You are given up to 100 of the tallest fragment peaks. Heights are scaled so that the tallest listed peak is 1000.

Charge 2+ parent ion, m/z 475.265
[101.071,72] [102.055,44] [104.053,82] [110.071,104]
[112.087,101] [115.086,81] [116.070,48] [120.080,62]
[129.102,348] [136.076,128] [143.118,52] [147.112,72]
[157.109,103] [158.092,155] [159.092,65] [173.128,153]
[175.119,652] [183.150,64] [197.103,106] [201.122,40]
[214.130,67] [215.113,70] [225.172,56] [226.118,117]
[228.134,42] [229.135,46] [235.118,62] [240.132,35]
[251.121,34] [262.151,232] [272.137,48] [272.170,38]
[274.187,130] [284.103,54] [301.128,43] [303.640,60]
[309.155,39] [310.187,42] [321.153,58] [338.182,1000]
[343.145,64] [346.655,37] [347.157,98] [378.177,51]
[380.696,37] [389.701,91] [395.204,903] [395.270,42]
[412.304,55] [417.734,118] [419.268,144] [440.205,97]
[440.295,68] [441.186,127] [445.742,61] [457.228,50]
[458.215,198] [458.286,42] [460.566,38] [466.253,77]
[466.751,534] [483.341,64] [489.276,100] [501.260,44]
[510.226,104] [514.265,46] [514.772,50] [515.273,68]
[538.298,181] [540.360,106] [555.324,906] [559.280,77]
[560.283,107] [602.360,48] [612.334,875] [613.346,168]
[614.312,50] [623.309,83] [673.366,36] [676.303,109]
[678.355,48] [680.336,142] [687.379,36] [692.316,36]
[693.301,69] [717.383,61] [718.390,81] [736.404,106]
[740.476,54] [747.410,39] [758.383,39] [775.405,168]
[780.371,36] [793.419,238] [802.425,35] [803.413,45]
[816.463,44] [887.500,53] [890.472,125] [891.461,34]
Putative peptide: RLAVDYGR - 99%
Mods: none | Elemental formula: C41H68N14O12 | Protein: RNA polymerase, sigma-24 subunit, ECF subfamily (Amuc_1842, B2UN48) | Position in protein: 96-103 | Species: Akkermansia muciniphila | Neutral mass: 948.515 Da | Order taken from the database: A3-V4
Fragment ions:
imm(R-NH3) 112.087
imm(Y) 136.076
y1-H2O 157.109
y1-NH3 158.092
y1 175.119
y2-H2O 214.130
y2-NH3 215.113
y3-NH3 378.177
y3 395.204
a4 412.304
b4 440.295
parent-NH3(2+) 466.751
y4 510.226
b5-NH3 538.298
b5 555.324
y6 680.336
b6 718.390
a7 747.410
b7-NH3 758.383
b7 775.405
y7 793.419

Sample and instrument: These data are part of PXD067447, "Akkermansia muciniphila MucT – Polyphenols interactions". Species: Akkermansia muciniphila ATCC BAA-835. Experimental condition: strain: MucT (ATCC BAA-835); material: cells; medium: basal medium; treatment: vehicle control; time: 21 h. Peptides were produced with trypsin as the protease. Acquisition: HCD on Orbitrap Exploris 480.